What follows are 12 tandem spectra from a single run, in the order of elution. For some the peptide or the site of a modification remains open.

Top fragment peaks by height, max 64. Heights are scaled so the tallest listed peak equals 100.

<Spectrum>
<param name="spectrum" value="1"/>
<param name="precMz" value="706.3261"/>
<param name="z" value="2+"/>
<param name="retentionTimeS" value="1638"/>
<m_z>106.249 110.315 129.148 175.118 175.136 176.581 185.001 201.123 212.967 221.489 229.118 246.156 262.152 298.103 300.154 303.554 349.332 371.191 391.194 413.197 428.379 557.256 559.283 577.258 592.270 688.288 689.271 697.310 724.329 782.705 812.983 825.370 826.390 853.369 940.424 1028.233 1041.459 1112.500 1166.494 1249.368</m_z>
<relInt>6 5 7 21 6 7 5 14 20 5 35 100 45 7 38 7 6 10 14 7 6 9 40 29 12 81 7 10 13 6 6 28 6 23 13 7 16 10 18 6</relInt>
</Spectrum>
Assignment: [Formyl]-SIAATDHEPTDAR
Match confidence: fair, 80%
Competing matches: S[Formyl]IAATDHEPTDAR [speculative, 5%]
Too few site-determining ions to place the modification firmly.
Assigned peaks, assuming the first:
175.118 → y1 +R
246.156 → y2 +A
559.283 → y5 +PTD
413.197 → y7++ +HE
940.424 → y8 +D
1041.459 → y9 +T
1112.500 → y10 +A
592.270 → y11++ +A
229.118 → b2 +[Formyl]-SI
300.154 → b3 +A
371.191 → b4 +A
724.329 → b7 +TDH
853.369 → b8 +E
1166.494 → b11 +PTD
201.123 → a2
825.370 → a8
697.310 → prec-H2O++

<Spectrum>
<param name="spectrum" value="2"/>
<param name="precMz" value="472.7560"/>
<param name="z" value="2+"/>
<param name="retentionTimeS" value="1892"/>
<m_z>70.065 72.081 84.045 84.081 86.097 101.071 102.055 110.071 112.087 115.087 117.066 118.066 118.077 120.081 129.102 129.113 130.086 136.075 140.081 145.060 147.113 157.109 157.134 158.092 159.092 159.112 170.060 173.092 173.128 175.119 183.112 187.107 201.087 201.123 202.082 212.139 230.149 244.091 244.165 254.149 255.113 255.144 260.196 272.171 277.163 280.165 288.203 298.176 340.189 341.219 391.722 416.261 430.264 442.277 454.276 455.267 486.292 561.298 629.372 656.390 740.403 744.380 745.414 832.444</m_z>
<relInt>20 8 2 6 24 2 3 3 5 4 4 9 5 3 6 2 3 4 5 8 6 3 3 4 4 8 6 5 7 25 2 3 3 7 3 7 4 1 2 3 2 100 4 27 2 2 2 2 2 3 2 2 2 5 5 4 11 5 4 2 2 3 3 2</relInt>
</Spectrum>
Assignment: SGGSGIPELK
Match confidence: fair, 80%
Competing matches: none
Assigned peaks:
147.113 → y1 +K
260.196 → y2 +L
486.292 → y4 +PE
656.390 → y6 +GI
145.060 → b2 +SG
202.082 → b3 +G
129.102 → y1-H2O
130.086 → y1-NH3
391.722 → y8-H2O++
117.066 → a2
340.189 → int. IPE
70.065 → immonium P
84.045 → immonium E-H2O
84.081 → immonium K-NH3
86.097 → immonium L/I
102.055 → immonium E

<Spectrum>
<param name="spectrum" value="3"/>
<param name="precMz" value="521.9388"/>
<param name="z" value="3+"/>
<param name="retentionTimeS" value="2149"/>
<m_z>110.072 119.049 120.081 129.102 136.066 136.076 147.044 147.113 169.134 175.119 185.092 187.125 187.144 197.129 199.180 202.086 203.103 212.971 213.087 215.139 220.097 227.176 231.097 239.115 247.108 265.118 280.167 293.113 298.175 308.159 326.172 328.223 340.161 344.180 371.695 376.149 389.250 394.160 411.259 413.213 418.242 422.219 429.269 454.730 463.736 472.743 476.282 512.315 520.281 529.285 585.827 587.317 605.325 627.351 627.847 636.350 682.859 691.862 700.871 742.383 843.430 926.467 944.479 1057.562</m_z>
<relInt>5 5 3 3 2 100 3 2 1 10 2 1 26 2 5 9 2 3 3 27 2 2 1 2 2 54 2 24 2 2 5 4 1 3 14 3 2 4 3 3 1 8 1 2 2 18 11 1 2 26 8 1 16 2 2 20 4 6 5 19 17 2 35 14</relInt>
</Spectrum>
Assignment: none found

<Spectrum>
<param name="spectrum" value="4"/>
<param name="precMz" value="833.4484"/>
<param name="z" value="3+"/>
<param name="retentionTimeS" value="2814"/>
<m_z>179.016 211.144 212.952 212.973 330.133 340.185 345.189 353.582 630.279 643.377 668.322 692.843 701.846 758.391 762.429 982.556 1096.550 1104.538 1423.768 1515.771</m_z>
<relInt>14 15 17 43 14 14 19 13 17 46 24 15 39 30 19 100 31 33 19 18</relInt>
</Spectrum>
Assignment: KPSALQHPDTPTELPLEPAGSLAK isolated at M+1
Match confidence: tentative, 60%
Competing matches: none
Assigned peaks:
643.377 → y7
982.556 → y10 +PLE
762.429 → b7
701.846 → b13++
1515.771 → b14 +L
758.391 → b14++
692.843 → b13-H2O++
211.144 → int. LP
340.185 → int. ELP

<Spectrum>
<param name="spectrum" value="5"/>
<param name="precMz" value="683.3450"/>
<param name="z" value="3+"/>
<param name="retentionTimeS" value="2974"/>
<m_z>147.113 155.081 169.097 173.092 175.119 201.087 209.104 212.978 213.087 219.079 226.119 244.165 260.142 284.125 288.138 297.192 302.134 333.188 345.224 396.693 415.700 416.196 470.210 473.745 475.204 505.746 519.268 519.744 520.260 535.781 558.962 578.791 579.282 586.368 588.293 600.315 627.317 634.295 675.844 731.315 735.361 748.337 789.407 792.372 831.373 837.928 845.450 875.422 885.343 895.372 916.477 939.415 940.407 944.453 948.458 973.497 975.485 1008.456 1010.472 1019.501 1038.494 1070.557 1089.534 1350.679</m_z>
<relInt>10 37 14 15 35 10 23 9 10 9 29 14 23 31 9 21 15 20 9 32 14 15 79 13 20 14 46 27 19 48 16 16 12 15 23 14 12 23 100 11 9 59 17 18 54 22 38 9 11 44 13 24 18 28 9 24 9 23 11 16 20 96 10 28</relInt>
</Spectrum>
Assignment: C[Propionamide]IGAIAM[Oxidation]TEPGAGSDLQGIR isolated at M+1
Match confidence: good, 90%
Competing matches: none
Chemical formula: C84H143N25O30S2; Calculated mass: 2045.9874 Da
Assigned peaks:
175.119 → y1 +R
345.224 → y3 +GI
586.368 → y5 +LQ
845.450 → y8 +GSD
916.477 → y9 +A
973.497 → y10 +G
1070.557 → y11 +P
535.781 → y11++
288.138 → b2 +C[Propionamide]I
416.196 → b4 +GA
600.315 → b6 +IA
260.142 → a2
226.119 → int. PGA
284.125 → int. EPG

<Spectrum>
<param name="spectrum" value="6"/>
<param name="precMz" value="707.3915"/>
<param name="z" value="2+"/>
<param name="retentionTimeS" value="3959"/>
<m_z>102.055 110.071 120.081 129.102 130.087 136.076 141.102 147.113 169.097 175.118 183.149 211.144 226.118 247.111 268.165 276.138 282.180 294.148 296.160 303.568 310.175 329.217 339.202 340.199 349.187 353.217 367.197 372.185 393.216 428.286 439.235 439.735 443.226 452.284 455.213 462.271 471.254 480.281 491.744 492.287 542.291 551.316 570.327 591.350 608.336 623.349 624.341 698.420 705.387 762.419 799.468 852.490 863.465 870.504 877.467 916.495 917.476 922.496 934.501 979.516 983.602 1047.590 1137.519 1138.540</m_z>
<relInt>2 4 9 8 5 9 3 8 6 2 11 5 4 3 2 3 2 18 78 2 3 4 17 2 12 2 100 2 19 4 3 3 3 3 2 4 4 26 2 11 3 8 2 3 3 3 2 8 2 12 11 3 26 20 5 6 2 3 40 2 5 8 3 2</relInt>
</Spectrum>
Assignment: [Formyl]-LGPALATGNVVVM[Oxidation]K
Match confidence: good, 90%
Competing matches: none
Chemical formula: C62H108N16O19S; Calculated mass: 1412.7697 Da; Mass error: -0.9 ppm
Assigned peaks:
147.113 → y1 +K
294.148 → y2 +M[Oxidation]
393.216 → y3 +V
492.287 → y4 +V
591.350 → y5 +V
705.387 → y6 +N
762.419 → y7 +G
863.465 → y8 +T
934.501 → y9 +A
1047.590 → y10 +L
608.336 → y12++ +PA
296.160 → b3 +[Formyl]-LGP
367.197 → b4 +A
480.281 → b5 +L
551.316 → b6 +A
922.496 → b10
129.102 → y1-H2O
130.087 → y1-NH3
276.138 → y2-H2O
329.217 → y3-CH4SO
428.286 → y4-CH4SO
698.420 → y7-CH4SO
799.468 → y8-CH4SO
870.504 → y9-CH4SO
916.495 → y9-H2O
917.476 → y9-NH3
349.187 → b4-H2O
462.271 → b5-H2O
268.165 → a3
339.202 → a4
452.284 → a5
141.102 → int. PA-CO
169.097 → int. PA
226.118 → int. GPA
247.111 → int. VM[Oxidation]
282.180 → int. PAL
353.217 → int. PALA
372.185 → int. TGNV

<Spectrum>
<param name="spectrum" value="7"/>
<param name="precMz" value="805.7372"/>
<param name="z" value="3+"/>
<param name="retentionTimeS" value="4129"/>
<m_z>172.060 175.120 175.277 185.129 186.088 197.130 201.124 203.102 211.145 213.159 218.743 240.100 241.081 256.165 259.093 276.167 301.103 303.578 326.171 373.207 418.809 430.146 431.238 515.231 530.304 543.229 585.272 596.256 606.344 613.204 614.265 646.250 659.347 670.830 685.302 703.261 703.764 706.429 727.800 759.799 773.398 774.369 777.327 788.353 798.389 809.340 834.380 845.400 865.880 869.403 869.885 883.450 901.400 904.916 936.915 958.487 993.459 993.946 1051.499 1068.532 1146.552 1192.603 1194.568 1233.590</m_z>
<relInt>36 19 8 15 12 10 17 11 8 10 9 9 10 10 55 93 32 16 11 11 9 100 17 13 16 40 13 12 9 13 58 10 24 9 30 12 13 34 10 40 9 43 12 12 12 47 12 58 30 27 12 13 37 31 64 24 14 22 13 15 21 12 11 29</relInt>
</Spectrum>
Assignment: NAPSPAATSSLAISGMIADEVQQR isolated at M+1
Match confidence: good, 90%
Competing matches: none
Chemical formula: C100H168N30O37S; Calculated mass: 2413.1907 Da
Assigned peaks:
175.120 → y1 +R
431.238 → y3 +QQ
530.304 → y4 +V
659.347 → y5 +E
774.369 → y6 +D
845.400 → y7 +A
958.487 → y8 +I
1146.552 → y10 +GM
1233.590 → y11 +S
186.088 → b2 +NA
1068.532 → b12
1051.499 → b12-NH3

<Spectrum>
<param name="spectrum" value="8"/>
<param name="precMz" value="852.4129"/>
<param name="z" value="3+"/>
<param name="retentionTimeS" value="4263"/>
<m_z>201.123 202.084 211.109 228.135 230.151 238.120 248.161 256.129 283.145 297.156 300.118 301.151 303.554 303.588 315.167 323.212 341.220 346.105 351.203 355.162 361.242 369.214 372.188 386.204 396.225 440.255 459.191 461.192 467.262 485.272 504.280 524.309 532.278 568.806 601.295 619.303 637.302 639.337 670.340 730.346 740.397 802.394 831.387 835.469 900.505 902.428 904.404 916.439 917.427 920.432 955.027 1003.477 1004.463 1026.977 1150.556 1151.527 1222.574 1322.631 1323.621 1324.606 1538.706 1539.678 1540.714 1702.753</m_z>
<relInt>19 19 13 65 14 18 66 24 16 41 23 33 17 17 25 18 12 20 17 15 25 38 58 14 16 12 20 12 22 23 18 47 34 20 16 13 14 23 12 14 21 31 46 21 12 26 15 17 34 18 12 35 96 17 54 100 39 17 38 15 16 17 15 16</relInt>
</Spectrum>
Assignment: INSVAPGTIYSETAFSN[Deamidated]YDYLTK
Match confidence: good, 95%
Competing matches: none
Chemical formula: C116H171N25O40; Calculated mass: 2554.2115 Da; Mass error: +2.1 ppm
Assigned peaks:
248.161 → y2 +TK
361.242 → y3 +L
524.309 → y4 +Y
802.394 → y6 +YD
917.427 → y7 +N[Deamidated]
1004.463 → y8 +S
1151.527 → y9 +F
1222.574 → y10 +A
1323.621 → y11 +T
1539.678 → y13 +SE
1702.753 → y14 +Y
228.135 → b2 +IN
315.167 → b3 +S
485.272 → b5 +VA
740.397 → b8 +PGT
230.151 → y2-H2O
1026.977 → y18-H2O++
211.109 → b2-NH3
297.156 → b3-H2O
396.225 → b4-H2O
467.262 → b5-H2O
835.469 → b9-H2O
202.084 → int. NS
238.120 → int. PGT-H2O
256.129 → int. PGT
301.151 → int. NSV
369.214 → int. PGTI
372.188 → int. NSVA
532.278 → int. PGTIY

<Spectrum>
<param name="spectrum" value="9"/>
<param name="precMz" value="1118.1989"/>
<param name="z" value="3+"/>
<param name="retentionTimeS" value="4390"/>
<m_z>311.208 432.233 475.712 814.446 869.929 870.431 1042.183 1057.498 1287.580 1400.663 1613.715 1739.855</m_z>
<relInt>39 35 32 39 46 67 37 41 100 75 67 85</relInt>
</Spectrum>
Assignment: QFRPPM[Oxidation]GGYC[Propionamide]LEFPAGLIDDNESPEAAALR isolated at M+1
Match confidence: tentative, 60%
Competing matches: none
Assigned peaks:
814.446 → y8
1287.580 → y12
1400.663 → y13 +I
869.929 → y17++
432.233 → b3 +QFR
1613.715 → b13
870.431 → y17++ M+1

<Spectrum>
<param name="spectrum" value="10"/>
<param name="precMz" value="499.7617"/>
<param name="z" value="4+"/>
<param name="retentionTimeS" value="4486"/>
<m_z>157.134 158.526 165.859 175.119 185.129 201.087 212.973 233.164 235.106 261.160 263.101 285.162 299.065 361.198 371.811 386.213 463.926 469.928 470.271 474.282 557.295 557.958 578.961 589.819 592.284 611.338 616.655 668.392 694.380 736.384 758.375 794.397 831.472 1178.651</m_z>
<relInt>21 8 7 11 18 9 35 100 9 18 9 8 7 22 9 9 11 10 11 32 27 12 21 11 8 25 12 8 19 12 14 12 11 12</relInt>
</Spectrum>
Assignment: FLFDTKEELLM[Oxidation]HLWR isolated at M+2
Match confidence: firm, 99%
Competing matches: none
Chemical formula: C94H140N22O24S; Calculated mass: 1993.0132 Da
Assigned peaks:
175.119 → y1 +R
361.198 → y2 +W
474.282 → y3 +L
611.338 → y4 +H
758.375 → y5 +M[Oxidation]
557.295 → y8++ +ELL
736.384 → y11++ +TKE
261.160 → b2 +FL
694.380 → y5-CH4SO
233.164 → a2
235.106 → int. FD-CO
263.101 → int. FD

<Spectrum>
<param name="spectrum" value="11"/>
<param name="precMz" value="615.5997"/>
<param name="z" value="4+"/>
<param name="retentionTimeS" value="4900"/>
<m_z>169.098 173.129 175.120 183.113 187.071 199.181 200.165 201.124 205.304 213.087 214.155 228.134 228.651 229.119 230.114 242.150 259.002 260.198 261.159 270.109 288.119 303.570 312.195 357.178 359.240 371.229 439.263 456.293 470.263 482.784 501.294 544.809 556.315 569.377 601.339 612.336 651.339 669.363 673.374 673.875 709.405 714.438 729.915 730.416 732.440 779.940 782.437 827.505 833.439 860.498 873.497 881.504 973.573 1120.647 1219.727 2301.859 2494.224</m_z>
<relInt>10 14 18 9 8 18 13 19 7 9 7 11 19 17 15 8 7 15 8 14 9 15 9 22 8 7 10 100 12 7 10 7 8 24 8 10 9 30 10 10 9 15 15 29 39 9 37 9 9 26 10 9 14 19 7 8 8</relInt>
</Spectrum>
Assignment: TPLTAQGIVETQVFLQYLPAIR isolated at M+1
Match confidence: firm, 99%
Competing matches: none
Chemical formula: C114H184N28O32; Calculated mass: 2457.3631 Da
Assigned peaks:
175.120 → y1 +R
359.240 → y3 +AI
456.293 → y4 +P
228.651 → y4++
569.377 → y5 +L
732.440 → y6 +Y
860.498 → y7 +Q
973.573 → y8 +L
1120.647 → y9 +F
1219.727 → y10 +V
312.195 → b3 +TPL
612.336 → b6 +TAQ
669.363 → b7 +G
782.437 → b8 +I
881.504 → b9 +V
439.263 → y4-NH3
651.339 → b7-H2O
169.098 → int. PA
201.124 → int. VE-CO
214.155 → int. LQ-CO
228.134 → int. QV
229.119 → int. VE
230.114 → int. TQ
242.150 → int. LQ
261.159 → int. FL

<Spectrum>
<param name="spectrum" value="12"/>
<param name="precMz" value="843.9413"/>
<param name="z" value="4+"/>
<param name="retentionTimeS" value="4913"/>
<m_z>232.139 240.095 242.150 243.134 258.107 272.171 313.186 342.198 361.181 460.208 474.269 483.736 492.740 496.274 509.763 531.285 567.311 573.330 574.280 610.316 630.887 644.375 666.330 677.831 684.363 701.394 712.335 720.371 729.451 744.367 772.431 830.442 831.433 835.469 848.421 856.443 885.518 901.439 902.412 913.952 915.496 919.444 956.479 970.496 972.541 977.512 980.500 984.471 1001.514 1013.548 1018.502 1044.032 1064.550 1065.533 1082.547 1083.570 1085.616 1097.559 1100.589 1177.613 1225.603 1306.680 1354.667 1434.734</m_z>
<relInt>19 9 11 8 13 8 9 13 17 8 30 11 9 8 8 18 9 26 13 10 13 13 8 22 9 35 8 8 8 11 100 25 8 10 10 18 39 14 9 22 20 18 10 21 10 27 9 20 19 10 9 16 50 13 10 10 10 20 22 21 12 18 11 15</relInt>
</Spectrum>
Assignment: TTEQFQLAVEALEQEKQGLQSQIAQVLEGR isolated at M+1
Match confidence: good, 90%
Competing matches: none
Chemical formula: C145H239N41O51; Calculated mass: 3370.7369 Da
Assigned peaks:
232.139 → y2 +GR
361.181 → y3 +E
474.269 → y4 +L
573.330 → y5 +V
701.394 → y6 +Q
772.431 → y7 +A
885.518 → y8 +I
1100.589 → y10 +SQ
1177.613 → y21++
460.208 → b4
848.421 → b7 +FQL
919.444 → b8 +A
1018.502 → b9 +V
684.363 → y6-NH3
342.198 → y6-H2O++
1083.570 → y10-NH3
901.439 → b8-H2O
902.412 → b8-NH3
1001.514 → b9-NH3
240.095 → int. EQ-H2O
242.150 → int. QL
243.134 → int. LE
258.107 → int. EQ
313.186 → int. QLA

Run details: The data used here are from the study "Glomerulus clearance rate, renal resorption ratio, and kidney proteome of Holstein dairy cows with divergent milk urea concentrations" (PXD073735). Sample from Bos taurus. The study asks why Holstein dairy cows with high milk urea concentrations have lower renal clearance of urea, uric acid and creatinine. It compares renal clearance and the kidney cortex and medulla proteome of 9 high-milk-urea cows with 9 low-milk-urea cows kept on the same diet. Conditions of this sample: strain: German Holstein; material: kidney cortex and medulla; medium: total mixed ration, 15% crude protein. The digesting enzyme was trypsin. Data acquired on Q Exactive HF.